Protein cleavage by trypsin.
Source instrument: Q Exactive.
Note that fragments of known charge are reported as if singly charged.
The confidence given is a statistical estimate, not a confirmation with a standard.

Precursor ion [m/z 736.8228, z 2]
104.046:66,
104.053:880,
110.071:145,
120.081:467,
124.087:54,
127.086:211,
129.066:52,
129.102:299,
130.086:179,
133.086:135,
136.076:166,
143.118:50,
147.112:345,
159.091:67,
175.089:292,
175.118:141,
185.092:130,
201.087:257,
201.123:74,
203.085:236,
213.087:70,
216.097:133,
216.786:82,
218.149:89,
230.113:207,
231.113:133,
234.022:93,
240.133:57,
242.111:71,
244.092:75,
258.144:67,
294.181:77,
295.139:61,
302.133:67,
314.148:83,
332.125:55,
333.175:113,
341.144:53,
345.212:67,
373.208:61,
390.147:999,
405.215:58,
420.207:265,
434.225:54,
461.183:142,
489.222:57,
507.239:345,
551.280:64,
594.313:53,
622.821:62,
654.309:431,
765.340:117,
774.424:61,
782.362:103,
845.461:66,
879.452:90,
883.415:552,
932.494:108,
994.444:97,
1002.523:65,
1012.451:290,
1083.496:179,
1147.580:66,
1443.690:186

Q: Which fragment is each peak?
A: {"147.112": "y1", "333.175": "y3", "420.207": "y4", "507.239": "y5", "654.309": "y6", "782.362": "y7", "883.415": "y8", "1012.451": "y9", "1083.496": "y10", "390.147": "b3", "461.183": "b4", "129.102": "y1-H2O", "130.086": "y1-NH3", "258.144": "y2-H2O", "489.222": "y5-H2O", "765.340": "y7-NH3", "994.444": "y9-H2O", "231.113": "a2", "175.089": "int. MA-CO", "201.087": "int. AE", "203.085": "int. MA", "230.113": "int. TQ", "302.133": "int. AET", "332.125": "int. MAE", "104.053": "Imm-M", "120.081": "Imm-F"}

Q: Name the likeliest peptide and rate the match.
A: [Gln->pyro-Glu]-QFMAETQFSSGEK, confident, 99%

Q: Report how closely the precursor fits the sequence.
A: Using the theoretical m/z of 736.8217, one obtains an error of +1.4 ppm.

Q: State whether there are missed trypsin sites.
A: There are none.

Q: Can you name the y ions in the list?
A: y1, y3, y4, y5, y6, y7, y8, y9 and y10.